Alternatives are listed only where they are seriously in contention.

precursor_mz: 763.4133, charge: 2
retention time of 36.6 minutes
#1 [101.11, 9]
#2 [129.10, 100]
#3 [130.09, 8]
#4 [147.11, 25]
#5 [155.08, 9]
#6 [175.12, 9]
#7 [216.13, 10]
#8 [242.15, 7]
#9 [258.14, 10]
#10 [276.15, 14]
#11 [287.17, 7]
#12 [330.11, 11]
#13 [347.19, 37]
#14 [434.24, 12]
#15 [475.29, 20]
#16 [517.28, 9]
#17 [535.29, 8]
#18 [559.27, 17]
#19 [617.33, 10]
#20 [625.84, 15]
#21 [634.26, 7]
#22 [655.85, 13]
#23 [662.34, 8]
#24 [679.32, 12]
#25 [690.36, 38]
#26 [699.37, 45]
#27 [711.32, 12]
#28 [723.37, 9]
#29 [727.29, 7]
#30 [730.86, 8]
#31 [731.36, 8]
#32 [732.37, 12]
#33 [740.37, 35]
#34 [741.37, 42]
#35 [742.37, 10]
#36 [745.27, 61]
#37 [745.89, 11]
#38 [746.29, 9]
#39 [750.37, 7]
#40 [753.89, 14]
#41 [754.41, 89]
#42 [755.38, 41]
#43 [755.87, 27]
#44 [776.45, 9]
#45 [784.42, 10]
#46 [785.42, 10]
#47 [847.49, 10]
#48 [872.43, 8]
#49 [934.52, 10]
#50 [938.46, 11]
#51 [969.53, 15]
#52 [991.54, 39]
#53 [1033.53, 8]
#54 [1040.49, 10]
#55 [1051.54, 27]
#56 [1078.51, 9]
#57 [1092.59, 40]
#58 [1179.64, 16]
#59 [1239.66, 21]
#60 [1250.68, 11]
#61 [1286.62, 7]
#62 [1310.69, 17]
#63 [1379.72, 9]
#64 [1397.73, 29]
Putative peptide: KSAFTGSASTIKAEK (99%)
Molecular formula: C66H112N18O23 | Calculated monoisotopic mass: 1524.8148 Da | Precursor mass error: -1.8 ppm | Intensity explained: 63% | Bonds covered: 13 of 14 | Protein match: TonB-dependent receptor (DWX27_11325, A0AAQ0LNQ0) | Protein positions: 36-50 | Species: Bacteroides intestinalis
Ion assignments:
#1 [101.11, 9] <a1>
#2 [129.10, 100] <y1-H2O>
#3 [130.09, 8] <y1-NH3>
#4 [147.11, 25] <y1>
#5 [155.08, 9] <n/a>
#6 [175.12, 9] <n/a>
#7 [216.13, 10] <b2>
#8 [242.15, 7] <n/a>
#9 [258.14, 10] <y2-H2O>
#10 [276.15, 14] <y2>
#11 [287.17, 7] <b3>
#12 [330.11, 11] <n/a>
#13 [347.19, 37] <y3>
#14 [434.24, 12] <b4>
#15 [475.29, 20] <y4>
#16 [517.28, 9] <b5-H2O>
#17 [535.29, 8] <b5>
#18 [559.27, 17] <n/a>
#19 [617.33, 10] <b13-NH3(2+)>
#20 [625.84, 15] <b13(2+)>
#21 [634.26, 7] <n/a>
#22 [655.85, 13] <y13(2+)>
#23 [662.34, 8] <n/a>
#24 [679.32, 12] <n/a>
#25 [690.36, 38] <b14(2+)>
#26 [699.37, 45] <y14(2+)>
#27 [711.32, 12] <n/a>
#28 [723.37, 9] <n/a>
#29 [727.29, 7] <n/a>
#30 [730.86, 8] <n/a>
#31 [731.36, 8] <n/a>
#32 [732.37, 12] <b8-H2O>
#33 [740.37, 35] <n/a>
#34 [741.37, 42] <n/a>
#35 [742.37, 10] <n/a>
#36 [745.27, 61] <n/a>
#37 [745.89, 11] <n/a>
#38 [746.29, 9] <n/a>
#39 [750.37, 7] <b8>
#40 [753.89, 14] <n/a>
#41 [754.41, 89] <precursor-H2O(2+)>
#42 [755.38, 41] <n/a>
#43 [755.87, 27] <n/a>
#44 [776.45, 9] <y7>
#45 [784.42, 10] <n/a>
#46 [785.42, 10] <n/a>
#47 [847.49, 10] <y8>
#48 [872.43, 8] <n/a>
#49 [934.52, 10] <y9>
#50 [938.46, 11] <b10>
#51 [969.53, 15] <n/a>
#52 [991.54, 39] <y10>
#53 [1033.53, 8] <b11-H2O>
#54 [1040.49, 10] <n/a>
#55 [1051.54, 27] <b11>
#56 [1078.51, 9] <n/a>
#57 [1092.59, 40] <y11>
#58 [1179.64, 16] <b12>
#59 [1239.66, 21] <y12>
#60 [1250.68, 11] <b13>
#61 [1286.62, 7] <n/a>
#62 [1310.69, 17] <y13>
#63 [1379.72, 9] <b14>
#64 [1397.73, 29] <y14>

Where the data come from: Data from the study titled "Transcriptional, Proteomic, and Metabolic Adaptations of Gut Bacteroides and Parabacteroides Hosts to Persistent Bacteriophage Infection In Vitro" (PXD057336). Peptides were generated by digestion with trypsin. Peptides were fragmented with HCD and the spectra were recorded on Orbitrap Exploris 480.